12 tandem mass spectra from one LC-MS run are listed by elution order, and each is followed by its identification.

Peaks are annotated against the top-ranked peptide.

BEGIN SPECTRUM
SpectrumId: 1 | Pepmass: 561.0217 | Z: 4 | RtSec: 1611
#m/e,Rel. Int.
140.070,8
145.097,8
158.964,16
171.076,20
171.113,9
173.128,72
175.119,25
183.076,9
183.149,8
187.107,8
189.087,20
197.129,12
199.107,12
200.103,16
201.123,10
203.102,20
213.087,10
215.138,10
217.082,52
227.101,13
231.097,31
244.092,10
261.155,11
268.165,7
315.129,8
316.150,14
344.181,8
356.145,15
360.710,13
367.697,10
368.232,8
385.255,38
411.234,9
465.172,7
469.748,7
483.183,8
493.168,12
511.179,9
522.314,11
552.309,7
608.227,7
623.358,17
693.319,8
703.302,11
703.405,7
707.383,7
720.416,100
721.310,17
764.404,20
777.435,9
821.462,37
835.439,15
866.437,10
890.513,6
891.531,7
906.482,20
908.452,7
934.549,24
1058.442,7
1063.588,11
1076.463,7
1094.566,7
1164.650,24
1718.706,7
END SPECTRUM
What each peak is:
a2 173.128
b2 201.123
y2 261.155
b6++ 356.145
y6-NH3++ 367.697
y4 552.309
y5 623.358
y7 866.437
y9 1094.566
Ranking:
1. TVEEDHPIPEEVDQAYKNK (90%)
Modifications: none
Order not shown by the fragments: T1-V2, E3-H6, P7-E10, E11-V12, D13-Q14, Y16-K17, N18-K19

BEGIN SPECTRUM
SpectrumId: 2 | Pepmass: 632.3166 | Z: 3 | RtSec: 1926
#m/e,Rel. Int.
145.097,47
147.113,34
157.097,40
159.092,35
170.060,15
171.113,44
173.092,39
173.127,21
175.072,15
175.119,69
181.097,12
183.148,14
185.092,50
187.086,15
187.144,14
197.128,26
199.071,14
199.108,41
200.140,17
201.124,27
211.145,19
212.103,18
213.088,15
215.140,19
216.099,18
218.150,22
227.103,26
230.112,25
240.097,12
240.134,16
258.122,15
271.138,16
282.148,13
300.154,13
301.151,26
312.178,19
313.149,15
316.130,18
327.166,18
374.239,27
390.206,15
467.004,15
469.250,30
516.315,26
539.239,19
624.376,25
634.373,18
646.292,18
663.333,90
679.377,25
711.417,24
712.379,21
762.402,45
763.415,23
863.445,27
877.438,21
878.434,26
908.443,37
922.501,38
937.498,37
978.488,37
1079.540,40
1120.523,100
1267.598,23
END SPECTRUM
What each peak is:
y1 147.113
imm(W) 159.092
a2 171.113
b2-H2O 181.097
b2 199.108
y2-H2O 200.140
y2-NH3 201.124
y2 218.150
int. QAA 271.138
b3-H2O 282.148
b3 300.154
int. TQA 301.151
int. PTQ 327.166
y4 374.239
y9++ 469.250
y6 624.376
y12++ 663.333
y7 711.417
y9 937.498
Ranking:
1. TPTQAAWDSPESHIGVAK (99%)
Modifications: none
Order not shown by the fragments: T1-P2, Q4-A6, W7-S9, P10-E11, H13-I14, G15-V16

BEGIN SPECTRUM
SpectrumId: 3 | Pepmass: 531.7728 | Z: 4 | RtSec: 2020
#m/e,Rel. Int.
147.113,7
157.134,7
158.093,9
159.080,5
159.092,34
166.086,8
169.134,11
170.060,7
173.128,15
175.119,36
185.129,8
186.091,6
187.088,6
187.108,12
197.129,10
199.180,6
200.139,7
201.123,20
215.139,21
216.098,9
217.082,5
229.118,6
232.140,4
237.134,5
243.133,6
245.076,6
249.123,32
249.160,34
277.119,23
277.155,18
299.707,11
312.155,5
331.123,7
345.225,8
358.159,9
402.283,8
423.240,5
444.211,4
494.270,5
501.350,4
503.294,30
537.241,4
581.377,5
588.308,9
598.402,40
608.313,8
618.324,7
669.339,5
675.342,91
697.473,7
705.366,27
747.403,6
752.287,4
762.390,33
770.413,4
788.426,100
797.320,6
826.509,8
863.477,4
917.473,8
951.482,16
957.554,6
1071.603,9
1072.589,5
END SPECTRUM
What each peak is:
y1-NH3 158.093
y1 175.119
y5+++ 200.139
a2 215.139
b2 243.133
y5++ 299.707
b3 358.159
y3 402.283
y4 501.350
int. PSTHN 537.241
y5-NH3 581.377
y5 598.402
y6 697.473
y13++ 747.403
y7 826.509
y8 957.554
y9 1071.603
Ranking:
1. LEDLC(cam)PSTHNMEVPVVKR (90%)
Modifications: carbamidomethylation on C5
Order not shown by the fragments: L1-E2, L4-C5, P6-H9, V16-K17

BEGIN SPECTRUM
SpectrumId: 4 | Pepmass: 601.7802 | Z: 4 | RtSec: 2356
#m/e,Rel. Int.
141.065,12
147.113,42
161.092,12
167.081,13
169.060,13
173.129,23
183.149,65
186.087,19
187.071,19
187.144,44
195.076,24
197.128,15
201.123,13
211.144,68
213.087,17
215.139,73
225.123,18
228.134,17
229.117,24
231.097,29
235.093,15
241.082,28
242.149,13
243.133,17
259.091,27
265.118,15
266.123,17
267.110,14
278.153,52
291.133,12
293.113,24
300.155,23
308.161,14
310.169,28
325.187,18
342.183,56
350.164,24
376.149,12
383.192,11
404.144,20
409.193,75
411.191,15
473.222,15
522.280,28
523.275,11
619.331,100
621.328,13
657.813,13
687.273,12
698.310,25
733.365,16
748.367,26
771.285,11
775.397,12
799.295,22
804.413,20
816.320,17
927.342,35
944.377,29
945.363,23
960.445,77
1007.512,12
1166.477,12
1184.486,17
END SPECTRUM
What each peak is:
y1 147.113
int. GVA 228.134
a2 231.097
b2-H2O 241.082
b2 259.091
y2 278.153
int. LEG 300.155
y5++ 310.169
int. NPI 325.187
int. PIM 342.183
b3-H2O 404.144
y3 409.193
int. PIMM 473.222
y4 522.280
y5 619.331
y6 733.365
b6-H2O 799.295
y7 804.413
b7-H2O 927.342
b7 945.363
b9-H2O 1184.486
Ranking:
1. EEYEEHQKELEGVANPIMMK (90%)
Modifications: none
Order not shown by the fragments: Y3-Q7, K8-V13

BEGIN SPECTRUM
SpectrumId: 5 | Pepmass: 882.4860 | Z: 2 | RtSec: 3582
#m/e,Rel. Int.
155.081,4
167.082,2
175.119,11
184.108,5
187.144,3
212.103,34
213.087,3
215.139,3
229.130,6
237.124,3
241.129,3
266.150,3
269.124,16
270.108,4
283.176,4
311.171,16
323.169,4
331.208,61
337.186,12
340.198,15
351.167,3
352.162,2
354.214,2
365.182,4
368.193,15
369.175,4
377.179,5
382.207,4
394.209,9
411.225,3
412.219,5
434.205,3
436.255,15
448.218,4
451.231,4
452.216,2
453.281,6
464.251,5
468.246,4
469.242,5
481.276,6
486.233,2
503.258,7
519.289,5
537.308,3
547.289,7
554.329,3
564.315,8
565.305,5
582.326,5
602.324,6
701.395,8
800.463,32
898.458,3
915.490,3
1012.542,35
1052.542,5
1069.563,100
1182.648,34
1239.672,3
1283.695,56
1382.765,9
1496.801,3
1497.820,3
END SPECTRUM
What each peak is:
int. GP 155.081
y1 175.119
int. PN-CO 184.108
int. TI-CO 187.144
int. PN 212.103
int. PD 213.087
int. TI 215.139
int. GPN 269.124
int. GPD 270.108
int. PNV 311.171
y3 331.208
a4 354.214
b4-NH3 365.182
int. GPNV 368.193
int. GPDV 369.175
b4 382.207
int. PDVV 411.225
int. PNVT 412.219
a5 453.281
b5-NH3 464.251
b5 481.276
y5-NH3 486.233
y5 503.258
a6 554.329
b6-H2O 564.315
b6 582.326
y6 602.324
y7 701.395
y8 800.463
y9-NH3 898.458
y9 915.490
y10 1012.542
y11-NH3 1052.542
y11 1069.563
y12 1182.648
y13 1283.695
y14 1382.765
y15 1496.801
Ranking:
1. IGPNVTIGPDVVVGDGVR (99%)
Modifications: none
Order not shown by the fragments: I1-P3, G14-D15, G16-V17

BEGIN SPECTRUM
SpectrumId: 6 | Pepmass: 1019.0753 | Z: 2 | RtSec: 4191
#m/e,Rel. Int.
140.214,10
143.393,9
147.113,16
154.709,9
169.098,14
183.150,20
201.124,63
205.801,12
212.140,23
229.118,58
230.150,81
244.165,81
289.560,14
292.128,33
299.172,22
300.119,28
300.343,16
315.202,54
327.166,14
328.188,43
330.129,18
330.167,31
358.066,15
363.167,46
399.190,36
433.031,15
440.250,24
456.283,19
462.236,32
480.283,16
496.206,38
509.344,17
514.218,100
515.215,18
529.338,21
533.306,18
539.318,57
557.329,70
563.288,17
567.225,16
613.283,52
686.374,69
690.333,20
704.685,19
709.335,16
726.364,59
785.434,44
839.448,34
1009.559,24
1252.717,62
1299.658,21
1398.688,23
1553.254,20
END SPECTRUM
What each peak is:
y1 147.113
a2 201.124
b2 229.118
y2 244.165
int. PSD 300.119
y3 315.202
int. VEV 328.188
int. DVD 330.129
b3 330.167
int. VPSD 399.190
b4-H2O 440.250
int. KVEV 456.283
int. PSDVD 514.218
b5-H2O 539.318
b5 557.329
int. PSDVDV 613.283
b6 686.374
b7 785.434
y12 1252.717
Ranking:
1. DLTKVEVPSDVDVILVAPK (90%)
Modifications: none
Order not shown by the fragments: D1-L2, K4-V5, P8-V16

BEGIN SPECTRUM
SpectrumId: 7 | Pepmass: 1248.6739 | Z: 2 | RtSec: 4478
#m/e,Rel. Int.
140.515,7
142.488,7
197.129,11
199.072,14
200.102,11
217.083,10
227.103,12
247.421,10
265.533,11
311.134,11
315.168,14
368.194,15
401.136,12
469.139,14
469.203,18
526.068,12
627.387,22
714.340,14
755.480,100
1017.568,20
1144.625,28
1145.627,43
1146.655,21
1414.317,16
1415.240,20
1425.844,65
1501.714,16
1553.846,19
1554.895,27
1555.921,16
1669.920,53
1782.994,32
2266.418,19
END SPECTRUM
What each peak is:
int. PV 197.129
int. ES-H2O 199.072
b3 200.102
int. ES 217.083
int. EP 227.103
int. SVQ 315.168
b6-H2O 469.203
b8 714.340
y6 755.480
y8 1017.568
y12 1425.844
y13 1554.895
y14 1669.920
y15 1782.994
Ranking:
1. AAGAESVQIDEPVLVFDLRPEIK (90%)
Modifications: none
Order not shown by the fragments: A1-G3, A4-Q8, P12-V15, F16-D17, L18-K23

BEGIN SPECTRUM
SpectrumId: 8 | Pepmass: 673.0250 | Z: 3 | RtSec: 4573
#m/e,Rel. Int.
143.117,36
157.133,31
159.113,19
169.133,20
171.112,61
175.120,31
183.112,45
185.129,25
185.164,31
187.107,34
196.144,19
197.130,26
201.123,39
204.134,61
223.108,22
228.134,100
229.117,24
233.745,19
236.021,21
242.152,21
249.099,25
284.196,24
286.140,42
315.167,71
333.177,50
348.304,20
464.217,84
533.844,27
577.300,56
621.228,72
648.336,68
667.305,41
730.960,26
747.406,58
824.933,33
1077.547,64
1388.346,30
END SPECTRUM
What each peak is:
y2-NH3 187.107
y2 204.134
b3 228.134
int. AVI 284.196
int. GID 286.140
y3-H2O 315.167
y3 333.177
y4 464.217
y5 577.300
y6 648.336
y7 747.406
Ranking:
1. GAVIGIDLGTTNSAVAIMEGK (90%)
Modifications: none
Order not shown by the fragments: G1-V3, I4-A14, G20-K21

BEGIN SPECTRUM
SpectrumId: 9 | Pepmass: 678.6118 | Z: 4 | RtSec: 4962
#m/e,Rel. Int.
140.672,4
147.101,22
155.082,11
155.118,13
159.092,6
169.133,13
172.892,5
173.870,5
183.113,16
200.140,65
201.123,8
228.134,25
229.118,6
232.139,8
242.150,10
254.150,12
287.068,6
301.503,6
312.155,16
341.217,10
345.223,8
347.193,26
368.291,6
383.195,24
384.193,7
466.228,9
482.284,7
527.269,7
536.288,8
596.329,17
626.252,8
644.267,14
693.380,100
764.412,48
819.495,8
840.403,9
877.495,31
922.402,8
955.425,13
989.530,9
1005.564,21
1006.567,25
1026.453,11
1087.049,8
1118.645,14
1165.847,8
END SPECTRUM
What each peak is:
int. PG 155.082
a2 200.140
int. VE-CO 201.123
b2 228.134
int. VE 229.118
y2 232.139
int. LQ 242.150
int. PGV 254.150
int. PVD 312.155
int. LNL 341.217
y3 345.223
y7++ 347.193
int. PGVE 383.195
y4 482.284
y6 596.329
int. PGVETC(cam) 644.267
y7 693.380
y8 764.412
y9 877.495
y10 1005.564
y10 13C 1006.567
y11 1118.645
Ranking:
1. NIPGVETC(cam)PVDALNLLQLAPGGHLGR (90%)
Modifications: carbamidomethylation on C8
Order not shown by the fragments: N1-I2, P3-L15, G25-R26

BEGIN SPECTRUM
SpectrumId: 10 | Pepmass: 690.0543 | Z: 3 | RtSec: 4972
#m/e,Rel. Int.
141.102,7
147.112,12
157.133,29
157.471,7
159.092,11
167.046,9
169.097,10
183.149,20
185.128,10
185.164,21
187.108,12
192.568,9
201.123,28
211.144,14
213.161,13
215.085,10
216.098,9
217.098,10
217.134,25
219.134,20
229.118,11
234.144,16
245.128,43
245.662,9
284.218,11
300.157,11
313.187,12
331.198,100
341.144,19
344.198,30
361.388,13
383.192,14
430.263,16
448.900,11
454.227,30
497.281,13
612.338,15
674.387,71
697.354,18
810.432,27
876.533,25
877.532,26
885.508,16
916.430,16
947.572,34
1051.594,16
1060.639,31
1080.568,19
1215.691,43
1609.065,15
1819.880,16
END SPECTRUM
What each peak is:
y1 147.112
a2 201.123
b2 229.118
y2 234.144
y3-H2O 313.187
y3 331.198
int. PEN 341.144
int. PFV 344.198
y4 430.263
int. PENI 454.227
y6 674.387
b6 697.354
b7 810.432
Ranking:
1. DIKPENILFNPIPFVPSK (90%)
Modifications: none
Order not shown by the fragments: D1-I2, K3-N6, L8-I12, P13-F14

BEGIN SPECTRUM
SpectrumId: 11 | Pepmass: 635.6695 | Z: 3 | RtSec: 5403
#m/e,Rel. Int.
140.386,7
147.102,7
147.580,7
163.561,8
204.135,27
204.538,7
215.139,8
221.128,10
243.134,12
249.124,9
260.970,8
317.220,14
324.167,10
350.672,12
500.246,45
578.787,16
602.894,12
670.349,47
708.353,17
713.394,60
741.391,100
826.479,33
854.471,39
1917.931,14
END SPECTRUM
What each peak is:
y2 204.135
int. LE-CO 215.139
int. TF-CO 221.128
int. LE 243.134
int. TF 249.124
y3 317.220
b4 500.246
b6 670.349
y6 708.353
a7 713.394
b7 741.391
a8 826.479
b8 854.471
Ranking:
1. RVEDIGAILETFEDLGK (90%)
Modifications: none
Order not shown by the fragments: R1-D4, I5-G6, L9-T11, F12-D14, G16-K17

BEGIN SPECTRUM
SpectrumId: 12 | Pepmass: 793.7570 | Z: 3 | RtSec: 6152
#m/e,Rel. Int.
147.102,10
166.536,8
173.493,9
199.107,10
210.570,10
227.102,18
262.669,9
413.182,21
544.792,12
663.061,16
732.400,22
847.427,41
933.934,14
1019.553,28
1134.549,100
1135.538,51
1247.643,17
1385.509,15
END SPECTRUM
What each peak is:
int. PE-CO 199.107
int. PE 227.102
int. PEW 413.182
b6 732.400
b7 847.427
y8 1019.553
b10 1134.549
Ranking:
1. RVFITDDATDLIPEWLSFIK (90%)
Modifications: none
Order not shown by the fragments: R1-D6, A8-D10, P13-K20

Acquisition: The biological material was derived from Madurella mycetomatis. The sample: strain: MM55; material: mycelia; treatment: iron limitation; time: 7 days; medium: iron-deplete yeast nitrogen base with glucose and glutamine, pH 6.5; extract: SDS lysate, FASP tryptic digest. Proteins were digested with trypsin. Spectra were recorded on Q Exactive using HCD fragmentation.